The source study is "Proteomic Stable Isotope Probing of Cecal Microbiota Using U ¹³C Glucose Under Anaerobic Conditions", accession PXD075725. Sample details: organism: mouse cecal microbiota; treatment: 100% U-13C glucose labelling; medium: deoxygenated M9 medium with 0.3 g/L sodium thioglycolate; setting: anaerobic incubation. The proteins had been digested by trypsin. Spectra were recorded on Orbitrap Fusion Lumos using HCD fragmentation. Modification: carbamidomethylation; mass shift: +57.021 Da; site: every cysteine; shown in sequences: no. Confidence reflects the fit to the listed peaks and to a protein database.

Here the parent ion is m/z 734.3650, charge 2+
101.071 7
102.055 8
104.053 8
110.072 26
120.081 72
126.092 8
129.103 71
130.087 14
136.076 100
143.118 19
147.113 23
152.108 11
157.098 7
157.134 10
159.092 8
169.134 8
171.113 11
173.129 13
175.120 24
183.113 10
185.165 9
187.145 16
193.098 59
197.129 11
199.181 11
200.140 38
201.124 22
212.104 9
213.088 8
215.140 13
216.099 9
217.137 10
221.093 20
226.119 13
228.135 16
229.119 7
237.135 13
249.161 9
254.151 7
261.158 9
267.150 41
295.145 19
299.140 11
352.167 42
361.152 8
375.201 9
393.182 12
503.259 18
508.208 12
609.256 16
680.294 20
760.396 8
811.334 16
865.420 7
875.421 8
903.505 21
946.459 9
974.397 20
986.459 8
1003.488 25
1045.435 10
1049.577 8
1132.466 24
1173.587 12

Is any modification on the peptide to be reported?
No, none to report.

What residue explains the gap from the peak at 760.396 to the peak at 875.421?
The gap comes to 115.025. The residue that fits is aspartate (D), residue mass 115.027.

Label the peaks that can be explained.
imm. F 120.081
GLG internal 228.135
y(2) 261.158
a(2) 267.150
b(2) 295.145
b(3) 352.167
y(3) 375.201
y(5) 503.259
y(8) 760.396
y(9) 875.421
y(10) 946.459
y(11)-NH3 986.459
y(11) 1003.488
y(13) 1173.587

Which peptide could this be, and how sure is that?
FFGLGADGTVGANKN (confidence 99%)

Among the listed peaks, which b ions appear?
b2 and b3.